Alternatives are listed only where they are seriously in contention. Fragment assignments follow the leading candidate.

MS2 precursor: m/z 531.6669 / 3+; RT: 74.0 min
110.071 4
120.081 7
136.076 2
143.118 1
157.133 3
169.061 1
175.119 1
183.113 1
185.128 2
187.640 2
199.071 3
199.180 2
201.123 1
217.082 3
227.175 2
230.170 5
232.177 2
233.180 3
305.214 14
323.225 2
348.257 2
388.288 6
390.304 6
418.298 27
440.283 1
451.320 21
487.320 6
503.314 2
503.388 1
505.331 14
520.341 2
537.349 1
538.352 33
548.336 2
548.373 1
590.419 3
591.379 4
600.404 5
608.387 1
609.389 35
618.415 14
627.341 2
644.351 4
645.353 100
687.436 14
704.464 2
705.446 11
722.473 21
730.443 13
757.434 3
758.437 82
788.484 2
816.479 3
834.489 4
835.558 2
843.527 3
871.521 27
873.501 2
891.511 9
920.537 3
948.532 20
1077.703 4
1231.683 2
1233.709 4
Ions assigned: 451.320 y1+ +K(+304.21); 538.352 y2+ +S; 609.389 y3+ +A; 722.473 y4+ +L; 835.558 y5+ +L; 645.353 b3+ +(+304.21)-PEN; 758.437 b4+ +L; 871.521 b5+ +L; 520.341 y2-H2O+; 591.379 y3-H2O+; 704.464 y4-H2O+; 705.446 y4-NH3+; 627.341 b3-H2O+; 503.314 a2+; 730.443 a4+; 843.527 a5+; 157.133 internal LA-CO; 185.128 internal LA; 199.180 internal LL-CO; 227.175 internal LL; 305.214 intact tag
ID: (+304.21)-PENLLLASK(+304.21)
Confidence in the match: confident, 99%
Mods: a TMTpro tag on the N-terminus and a TMTpro tag on K9; Monoisotopic mass: 1591.9794 Da; Precursor error: -0.4 ppm; Share of listed intensity explained: 65%; Cleavages seen: 6 of 8

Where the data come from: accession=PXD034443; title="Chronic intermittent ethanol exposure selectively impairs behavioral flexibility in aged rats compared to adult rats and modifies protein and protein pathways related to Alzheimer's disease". Source organism: Rattus norvegicus. The digesting enzyme was trypsin. Instrument for these spectra: Q Exactive HF.